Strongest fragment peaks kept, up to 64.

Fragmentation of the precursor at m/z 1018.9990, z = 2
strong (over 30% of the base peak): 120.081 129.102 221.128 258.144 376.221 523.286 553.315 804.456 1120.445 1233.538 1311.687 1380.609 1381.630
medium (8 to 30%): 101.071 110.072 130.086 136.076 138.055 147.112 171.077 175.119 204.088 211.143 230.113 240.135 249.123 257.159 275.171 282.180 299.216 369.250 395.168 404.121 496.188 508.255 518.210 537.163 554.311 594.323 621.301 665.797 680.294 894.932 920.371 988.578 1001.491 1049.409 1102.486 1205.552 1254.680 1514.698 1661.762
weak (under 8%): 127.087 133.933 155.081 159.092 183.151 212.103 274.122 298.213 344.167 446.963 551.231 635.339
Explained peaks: y1 +K (147.11); y2 +Q (275.17); y3 +T (376.22); y4 +F (523.29); y5 +A (594.32); y7 +PL (804.46); y9 +AL (988.58); y11 +HE (1254.68); y12 +G (1311.69); y16²⁺ (894.93); b2 +TF (249.12); b4 +SC[+57.0215] (496.19); b8 (920.37); b9 +E (1049.41); b10 +A (1120.45); b11 +L (1233.54); b12²⁺ +P (665.80); b14 +LA (1514.70); b15 +F (1661.76); y1-H2O (129.10); y1-NH3 (130.09); y2-H2O (257.16); y2-NH3 (258.14); a2 (221.13); int(LP) (211.14); int(TQ-H2O) (212.10); int(TQ) (230.11); int(ALP) (282.18); int(GHEA) (395.17); imm. Q (101.07); imm. H (110.07); imm. F (120.08)
Call: TFSC[+57.0215]MVGHEALPLAFTQK
Chance of being right: 0.99
PTMs: carbamidomethylation on C4
Formula: C91H141N23O26S2
Matched intensity: 67%
Backbone bonds with an ion: 14 of 17
Specificity: one end was not made by the enzyme

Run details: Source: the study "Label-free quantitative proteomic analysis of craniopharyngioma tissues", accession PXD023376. Species of origin: Homo sapiens. Experimental condition: material: tumor tissue; clinical group: papillary craniopharyngioma. Digestion was done with trypsin. The instrument in this experiment was Q Exactive Plus; ions were fragmented by HCD.